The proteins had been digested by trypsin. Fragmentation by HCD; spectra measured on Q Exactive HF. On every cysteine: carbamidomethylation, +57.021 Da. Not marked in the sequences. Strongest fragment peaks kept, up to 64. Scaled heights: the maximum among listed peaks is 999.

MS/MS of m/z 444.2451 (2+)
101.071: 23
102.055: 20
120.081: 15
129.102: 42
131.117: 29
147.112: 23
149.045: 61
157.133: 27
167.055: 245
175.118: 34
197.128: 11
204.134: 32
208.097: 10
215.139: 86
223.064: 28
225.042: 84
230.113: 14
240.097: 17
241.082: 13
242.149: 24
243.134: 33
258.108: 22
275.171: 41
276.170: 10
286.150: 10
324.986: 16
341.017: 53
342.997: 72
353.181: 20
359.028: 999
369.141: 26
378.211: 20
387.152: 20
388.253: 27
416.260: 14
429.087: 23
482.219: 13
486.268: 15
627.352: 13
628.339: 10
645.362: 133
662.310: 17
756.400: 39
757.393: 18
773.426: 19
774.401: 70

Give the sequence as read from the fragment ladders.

Charge 2+ and m/z 444.2451 put the neutral mass of the precursor at 886.476 Da.

y ladder from the C-terminus, baseline water + proton = 19.018:
y1 147.112: +128.094 = K
y2 204.134: +57.022 = G
y3 275.171: +71.037 = A
y4 388.253: +113.082 = L/I
y6 645.362: +257.109 = a mass that would fit A + W, or E + Q
y7 774.401: +129.039 = E
From the last y ion to the whole peptide (MH+): 113.08 = L/I

Partial sequence: LE(257.109 Da)LAGK. L stands for leucine or isoleucine, which have the same mass.

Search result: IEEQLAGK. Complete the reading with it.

- EQ: calculated 257.101, observed 257.109
Whole peptide: calculated 886.476 Da, measured 886.476.

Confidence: near certain
Labelled peaks: 101.07: imm Q, 102.06: imm E, 129.10: y1-H2O, 147.11: y1, 204.13: y2, 215.14: a2, 242.15: internal-LAG, 243.13: b2, 275.17: y3, 369.14: internal-EEQ-H2O, 387.15: internal-EEQ, 388.25: y4, 482.22: b4-H2O, 645.36: y6, 774.40: y7